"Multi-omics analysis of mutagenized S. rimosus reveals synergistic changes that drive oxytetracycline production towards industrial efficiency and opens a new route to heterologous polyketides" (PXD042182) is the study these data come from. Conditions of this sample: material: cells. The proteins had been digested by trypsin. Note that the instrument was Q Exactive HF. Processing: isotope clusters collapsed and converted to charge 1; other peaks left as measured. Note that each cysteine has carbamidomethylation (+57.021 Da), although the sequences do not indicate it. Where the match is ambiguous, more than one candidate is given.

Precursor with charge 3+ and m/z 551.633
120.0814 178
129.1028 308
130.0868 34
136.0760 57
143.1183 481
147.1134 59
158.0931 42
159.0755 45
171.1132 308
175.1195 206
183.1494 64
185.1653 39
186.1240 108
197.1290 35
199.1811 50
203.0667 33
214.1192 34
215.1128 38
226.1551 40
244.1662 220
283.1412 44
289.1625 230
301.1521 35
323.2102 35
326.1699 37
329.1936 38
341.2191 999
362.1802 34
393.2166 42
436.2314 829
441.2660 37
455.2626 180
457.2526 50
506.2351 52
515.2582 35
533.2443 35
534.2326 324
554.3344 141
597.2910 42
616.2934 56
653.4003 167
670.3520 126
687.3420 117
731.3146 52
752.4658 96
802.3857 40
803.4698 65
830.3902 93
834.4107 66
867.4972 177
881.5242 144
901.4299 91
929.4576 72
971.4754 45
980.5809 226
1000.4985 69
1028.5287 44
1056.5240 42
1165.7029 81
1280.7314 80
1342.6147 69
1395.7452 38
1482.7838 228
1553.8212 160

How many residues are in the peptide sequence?
16 amino acid residues.

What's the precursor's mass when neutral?
1651.877 Da, i.e. (m/z − 1.00728) × 3.

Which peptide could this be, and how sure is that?
VASDDGKLDVVVNPPK (99%)

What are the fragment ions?
y1-H2O (129.1028), y1-NH3 (130.0868), a2 (143.1183), y1 (147.1134), int(AS) (159.0755), b2 (171.1132), int(GK) (186.1240), int(SD) (203.0667), int(VN) (214.1192), y2-H2O (226.1551), y2 (244.1662), int(DGK) (301.1521), y3-H2O (323.2102), y3 (341.2191), y4 (455.2626), y5 (554.3344), y6 (653.4003), y7 (752.4658), y8 (867.4972), b9 (901.4299), y9 (980.5809), b10 (1000.4985), y11 (1165.7029), y12 (1280.7314), y13 (1395.7452), y14 (1482.7838), y15 (1553.8212)

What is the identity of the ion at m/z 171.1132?
m/z 171.1132 is due to b2, that is, the first 2 residues (VA), charge 1+.

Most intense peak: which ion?
m/z 341.2191 is identified as y3, representing the last 3 residues (PPK), charge 1+.

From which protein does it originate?
Organic hydroperoxide resistance protein OhrB (ohrB, A0ABY3Z893), residues 24 to 39.

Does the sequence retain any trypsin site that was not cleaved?
No cut occurred after K7, so the count is 1.